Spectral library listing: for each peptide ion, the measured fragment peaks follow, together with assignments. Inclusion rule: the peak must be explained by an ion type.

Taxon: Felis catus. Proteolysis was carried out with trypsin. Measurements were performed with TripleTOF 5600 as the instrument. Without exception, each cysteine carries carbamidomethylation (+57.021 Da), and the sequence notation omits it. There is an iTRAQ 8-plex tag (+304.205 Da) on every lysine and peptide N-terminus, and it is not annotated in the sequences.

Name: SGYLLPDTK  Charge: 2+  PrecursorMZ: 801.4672
[1601.920,100] <p>
[764.433,41] <y4>
[838.493,34] <b5>
[552.369,25] <y2>
[725.421,19] <b4>
[612.323,16] <b3>
[392.246,10] <b1>
[584.339,9] <a3>
[451.316,9] <y1>
[1050.569,8] <b7>
[449.260,7] <b2>
[877.526,6] <y5>
[305.208,6] <tag ion>
[697.417,4] <a4>
[990.614,3] <y6>
[1210.688,3] <y8>
[136.076,2] <immonium Y>
Probability: 99%